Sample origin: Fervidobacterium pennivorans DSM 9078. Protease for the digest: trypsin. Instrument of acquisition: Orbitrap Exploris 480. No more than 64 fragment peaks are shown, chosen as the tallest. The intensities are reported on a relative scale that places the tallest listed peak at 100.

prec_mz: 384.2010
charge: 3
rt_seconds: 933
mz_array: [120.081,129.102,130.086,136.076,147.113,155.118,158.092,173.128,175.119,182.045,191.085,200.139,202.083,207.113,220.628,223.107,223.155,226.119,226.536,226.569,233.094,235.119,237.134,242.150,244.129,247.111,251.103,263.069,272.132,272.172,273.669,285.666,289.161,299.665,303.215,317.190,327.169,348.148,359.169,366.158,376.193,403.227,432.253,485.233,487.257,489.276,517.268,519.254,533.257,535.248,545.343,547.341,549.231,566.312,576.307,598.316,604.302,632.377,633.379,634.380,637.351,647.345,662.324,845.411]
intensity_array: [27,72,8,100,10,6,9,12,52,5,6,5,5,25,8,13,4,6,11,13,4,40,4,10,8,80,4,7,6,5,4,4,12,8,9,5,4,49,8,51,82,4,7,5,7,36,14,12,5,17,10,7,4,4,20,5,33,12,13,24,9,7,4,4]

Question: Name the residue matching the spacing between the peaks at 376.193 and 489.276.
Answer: A gap of 113.083 fits leucine or isoleucine (L/I), residue mass 113.084.

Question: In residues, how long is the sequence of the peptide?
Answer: Residues: 10.

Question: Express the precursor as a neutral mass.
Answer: First m/z − 1.00728, then × 3: 1149.581 Da.

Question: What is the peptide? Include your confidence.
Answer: IKDM[+15.9949]ASISNR
Estimated probability: 99%
Also possible: none close

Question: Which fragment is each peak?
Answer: y1 at 175.119, y2 at 289.161, y3 at 376.193, y4 at 489.276, y5 at 576.307, y6 at 647.345, y9^2+ at 519.254, y1-NH3 at 158.092, y2-NH3 at 272.132, y3-NH3 at 359.169, y9-CH4SO^2+ at 487.257, b6-CH4SO at 598.316, b8-NH3 at 845.411

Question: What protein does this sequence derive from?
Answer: Peptidase family protein (Ferpe_1936, H9UEP2), residues 248 to 257.

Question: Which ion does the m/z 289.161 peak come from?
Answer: m/z 289.161 is assigned as y2, that is, the last 2 residues (NR), charge 1+.

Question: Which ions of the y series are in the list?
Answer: y1, y2, y3, y4, y5, y6 and y9.